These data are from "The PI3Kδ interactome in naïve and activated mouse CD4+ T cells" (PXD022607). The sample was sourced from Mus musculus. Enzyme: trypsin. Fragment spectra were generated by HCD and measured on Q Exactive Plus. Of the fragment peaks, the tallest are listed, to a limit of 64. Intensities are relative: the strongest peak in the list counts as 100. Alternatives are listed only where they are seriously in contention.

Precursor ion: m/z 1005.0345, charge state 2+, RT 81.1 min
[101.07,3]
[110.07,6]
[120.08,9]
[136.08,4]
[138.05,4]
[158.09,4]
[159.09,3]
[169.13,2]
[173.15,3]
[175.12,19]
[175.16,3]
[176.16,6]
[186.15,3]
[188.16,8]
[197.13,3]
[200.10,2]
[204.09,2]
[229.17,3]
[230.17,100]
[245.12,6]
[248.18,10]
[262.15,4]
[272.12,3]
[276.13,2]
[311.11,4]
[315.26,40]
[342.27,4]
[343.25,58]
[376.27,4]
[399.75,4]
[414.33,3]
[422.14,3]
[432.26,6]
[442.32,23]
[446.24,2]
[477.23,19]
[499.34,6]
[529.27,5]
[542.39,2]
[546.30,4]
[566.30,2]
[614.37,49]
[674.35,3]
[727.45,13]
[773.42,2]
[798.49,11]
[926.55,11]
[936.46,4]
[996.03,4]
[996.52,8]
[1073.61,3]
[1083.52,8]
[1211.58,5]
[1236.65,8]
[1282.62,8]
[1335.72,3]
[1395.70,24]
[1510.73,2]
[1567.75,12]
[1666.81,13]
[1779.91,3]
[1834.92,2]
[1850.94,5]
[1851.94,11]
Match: (tmt)-IVGDLAQFM(diox)VQNGLSR, probability 0.90
Mods: a TMT 6/10/11-plex tag on the N-terminus and dioxidation on M9
Formula: C84[13C]4H146N23[15N]O27S
Mass error: -3.5 ppm
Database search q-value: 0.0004
Precursor neutral mass: 2008.054 Da
Residues the ladder does not order: G13-L14
Explained peaks: 175.12 (y1 +R), 262.15 (y2 +S), 432.26 (y4 +GL), 546.30 (y5 +N), 674.35 (y6 +Q), 773.42 (y7 +V), 936.46 (y8 +M(diox)), 1083.52 (y9 +F), 1211.58 (y10 +Q), 1282.62 (y11 +A), 1395.70 (y12 +L), 1510.73 (y13 +D), 1567.75 (y14 +G), 1666.81 (y15 +V), 343.25 (b1 +(tmt)-I), 442.32 (b2 +V), 499.34 (b3 +G), 614.37 (b4 +D), 727.45 (b5 +L), 798.49 (b6 +A), 926.55 (b7 +Q), 1073.61 (b8 +F), 1236.65 (b9 +M(diox)), 1335.72 (b10 +V), 158.09 (y1-NH3), 245.12 (y2-NH3), 529.27 (y5-NH3), 315.26 (a1), 414.33 (a2), 996.03 (parent-H2O^2), 996.52 (parent-NH3^2), 200.10 (int AQ), 272.12 (int VGD), 276.13 (int QF), 311.11 (int FM(diox)), 101.07 (imm. Q), 120.08 (imm. F), 230.17 (tag ion)